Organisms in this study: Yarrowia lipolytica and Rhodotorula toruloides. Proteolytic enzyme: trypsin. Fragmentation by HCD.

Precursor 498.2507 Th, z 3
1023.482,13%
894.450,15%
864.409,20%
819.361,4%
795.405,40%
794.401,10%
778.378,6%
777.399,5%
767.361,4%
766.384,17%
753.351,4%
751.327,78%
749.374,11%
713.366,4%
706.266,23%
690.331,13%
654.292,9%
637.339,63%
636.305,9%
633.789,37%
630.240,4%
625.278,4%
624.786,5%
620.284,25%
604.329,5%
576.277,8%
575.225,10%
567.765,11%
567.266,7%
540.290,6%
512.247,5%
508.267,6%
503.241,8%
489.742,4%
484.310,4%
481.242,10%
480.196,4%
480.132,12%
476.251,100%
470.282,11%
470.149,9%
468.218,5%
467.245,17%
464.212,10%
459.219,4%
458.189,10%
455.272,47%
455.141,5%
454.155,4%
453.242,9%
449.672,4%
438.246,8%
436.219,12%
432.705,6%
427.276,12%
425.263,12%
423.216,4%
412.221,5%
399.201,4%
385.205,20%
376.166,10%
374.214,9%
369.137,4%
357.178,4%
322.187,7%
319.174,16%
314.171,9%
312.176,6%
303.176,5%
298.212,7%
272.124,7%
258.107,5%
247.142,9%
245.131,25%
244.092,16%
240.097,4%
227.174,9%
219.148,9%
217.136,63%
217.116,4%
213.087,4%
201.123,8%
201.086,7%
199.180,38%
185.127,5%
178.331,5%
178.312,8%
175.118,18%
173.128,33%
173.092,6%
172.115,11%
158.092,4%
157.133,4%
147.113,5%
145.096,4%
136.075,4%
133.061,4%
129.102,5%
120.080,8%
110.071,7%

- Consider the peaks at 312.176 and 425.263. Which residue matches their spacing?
  The spacing comes out at 113.087. That corresponds to leucine or isoleucine (L/I), residue mass 113.084.

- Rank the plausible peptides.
  LLDQEQEPDLHR
Estimated confidence: 99%

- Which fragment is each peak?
  m/z 637.34: y_5
m/z 199.18: a_2
m/z 633.79: y_10++
m/z 175.12: y_1
m/z 766.38: y_6
m/z 319.17: y_5++
m/z 894.45: y_7
m/z 690.33: y_11++
m/z 1023.48: y_8
m/z 425.26: y_3
m/z 567.77: y_9-NH3++
m/z 227.17: b_2
m/z 453.24: b_4-NH3
m/z 503.24: y_8-H2O++
m/z 576.28: y_9++
m/z 567.27: y_9-H2O++
m/z 110.07: immonium H
m/z 540.29: y_4
m/z 312.18: y_2
m/z 512.25: y_8++
m/z 624.79: y_10-H2O++
m/z 625.28: y_10-NH3++
m/z 357.18: int. LDQ
m/z 158.09: y_1-NH3

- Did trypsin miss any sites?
  No missed sites.

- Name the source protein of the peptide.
  Cullin-1 (AAT19DRAFT_10797, A0A2S9ZY05, Rhodotorula toruloides), residues 310 to 321 (shared; other genes: 3).